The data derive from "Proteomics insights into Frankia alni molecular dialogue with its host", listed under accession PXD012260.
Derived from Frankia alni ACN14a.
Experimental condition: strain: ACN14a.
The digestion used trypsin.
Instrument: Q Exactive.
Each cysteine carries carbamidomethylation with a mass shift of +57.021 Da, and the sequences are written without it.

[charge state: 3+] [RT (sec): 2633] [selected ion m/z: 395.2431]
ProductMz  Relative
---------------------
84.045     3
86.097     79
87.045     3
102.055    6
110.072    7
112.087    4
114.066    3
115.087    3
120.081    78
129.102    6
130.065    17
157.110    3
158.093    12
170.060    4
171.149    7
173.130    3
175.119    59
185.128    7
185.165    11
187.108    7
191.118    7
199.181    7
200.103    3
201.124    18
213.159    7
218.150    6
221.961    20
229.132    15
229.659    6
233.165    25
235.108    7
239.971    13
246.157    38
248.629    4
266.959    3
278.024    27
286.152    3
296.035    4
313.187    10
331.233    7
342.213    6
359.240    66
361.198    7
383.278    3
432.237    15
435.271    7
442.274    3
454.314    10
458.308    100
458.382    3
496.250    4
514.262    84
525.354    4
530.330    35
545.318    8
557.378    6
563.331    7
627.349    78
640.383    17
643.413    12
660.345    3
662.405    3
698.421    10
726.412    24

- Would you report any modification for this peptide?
  No.

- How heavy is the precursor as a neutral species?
  From (m/z − 1.00728) × 3 we get 1182.707 Da.

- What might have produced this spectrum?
  1. ERIDLVVLAR (confidence 99%)

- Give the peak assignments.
  175.119: y1+
246.157: y2+
359.240: y3+
458.308: y4+
229.659: y4++
557.378: y5+
286.152: b2+
514.262: b4+
627.349: b5+
726.412: b6+
157.110: y1-H2O+
158.093: y1-NH3+
229.132: y2-NH3+
342.213: y3-NH3+
191.118: b3-H2O++
496.250: b4-H2O+
248.629: b4-H2O++
102.055: a1+
698.421: a6+
185.128: int(LA)
185.165: int(LV-CO)
213.159: int(LV)
84.045: imm. E-H2O
86.097: imm. L/I
112.087: imm. R-NH3

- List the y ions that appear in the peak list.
  y1, y2, y3, y4 and y5.

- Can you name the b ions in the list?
  b2, b4, b5 and b6.

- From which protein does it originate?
  Formyltetrahydrofolate deformylase (purU, Q0RNC9), residues 192 to 201.

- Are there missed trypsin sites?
  Yes: after R2 (1 in all).